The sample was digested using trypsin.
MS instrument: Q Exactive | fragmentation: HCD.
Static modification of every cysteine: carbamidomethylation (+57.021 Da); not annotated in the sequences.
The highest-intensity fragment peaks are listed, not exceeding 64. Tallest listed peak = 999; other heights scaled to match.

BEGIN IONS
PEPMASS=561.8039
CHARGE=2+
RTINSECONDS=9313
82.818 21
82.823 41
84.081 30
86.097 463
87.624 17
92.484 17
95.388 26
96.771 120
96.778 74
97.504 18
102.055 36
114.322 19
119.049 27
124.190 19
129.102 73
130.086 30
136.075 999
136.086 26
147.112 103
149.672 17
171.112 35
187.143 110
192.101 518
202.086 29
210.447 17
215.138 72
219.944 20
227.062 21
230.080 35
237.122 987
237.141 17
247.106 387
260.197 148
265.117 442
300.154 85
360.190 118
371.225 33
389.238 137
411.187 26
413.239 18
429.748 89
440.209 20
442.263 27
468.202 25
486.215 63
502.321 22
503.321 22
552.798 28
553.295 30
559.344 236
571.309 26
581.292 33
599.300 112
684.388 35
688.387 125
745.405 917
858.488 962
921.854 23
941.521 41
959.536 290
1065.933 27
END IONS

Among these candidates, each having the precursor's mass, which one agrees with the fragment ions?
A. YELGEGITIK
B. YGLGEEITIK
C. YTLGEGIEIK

C, YTLGEGIEIK.

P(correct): 99%
Fragment annotation: immonium K-NH3 84.081; immonium L/I 86.097; immonium E 102.055; y1-H2O+ 129.102; y1-NH3+ 130.086; immonium Y 136.075; y1+ 147.112; LG internal 171.112; TL-CO internal 187.143; TL internal 215.138; a2+ 237.122; b2-H2O+ 247.106; y2+ 260.197; b2+ 265.117; LGE internal 300.154; b3-H2O+ 360.190; y3-H2O+ 371.225; y3+ 389.238; GIEI internal 413.239; y8++ 429.748; y4+ 502.321; p-H2O++ 552.798; p-NH3++ 553.295; y5+ 559.344; y6+ 688.387; y7+ 745.405; y8+ 858.488; y9-H2O+ 941.521; y9+ 959.536